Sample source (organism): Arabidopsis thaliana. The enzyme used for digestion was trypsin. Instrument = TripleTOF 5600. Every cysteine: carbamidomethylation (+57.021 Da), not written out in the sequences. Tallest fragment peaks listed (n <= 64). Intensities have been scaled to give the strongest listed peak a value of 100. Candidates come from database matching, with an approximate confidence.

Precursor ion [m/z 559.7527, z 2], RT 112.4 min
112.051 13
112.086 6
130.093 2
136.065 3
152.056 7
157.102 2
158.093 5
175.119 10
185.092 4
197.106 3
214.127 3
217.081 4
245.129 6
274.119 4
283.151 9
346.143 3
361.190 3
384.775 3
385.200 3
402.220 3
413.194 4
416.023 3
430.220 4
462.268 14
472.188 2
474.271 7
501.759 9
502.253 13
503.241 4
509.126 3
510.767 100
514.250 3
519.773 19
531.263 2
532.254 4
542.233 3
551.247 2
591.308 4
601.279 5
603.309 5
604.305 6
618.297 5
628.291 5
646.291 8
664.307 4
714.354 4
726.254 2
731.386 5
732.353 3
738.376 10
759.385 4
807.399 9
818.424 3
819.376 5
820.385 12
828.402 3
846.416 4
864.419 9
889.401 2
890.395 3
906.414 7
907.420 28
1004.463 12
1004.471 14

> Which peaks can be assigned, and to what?
112.086 = R-NH3 immonium, 158.093 = y_1-NH3, 175.119 = y_1, 197.106 = b_2-NH3, 214.127 = b_2, 217.081 = internal ES, 245.129 = y_2-NH3, 283.151 = b_3-H3PO4, 430.220 = b_4-H3PO4, 462.268 = y_4, 510.767 = p-H3PO4^2+, 551.247 = p-NH3^2+, 591.308 = y_5, 646.291 = b_6-H3PO4, 726.254 = b_6-H2O, 738.376 = y_6, 759.385 = b_7-H3PO4, 807.399 = y_7-H3PO4, 846.416 = b_8-H3PO4, 864.419 = y_8-H3PO4

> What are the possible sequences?
RGS(+79.97)FESLSR (near certain)

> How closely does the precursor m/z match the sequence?
The mass error is -0.8 ppm, as the calculated m/z is 559.7531.

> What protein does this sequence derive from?
Eukaryotic translation initiation factor 4B3 (EIF4B3, Q9SZP8), residues 232 to 240; the same sequence is also encoded elsewhere (other genes: 1).

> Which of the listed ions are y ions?
y1, y4, y5 and y6.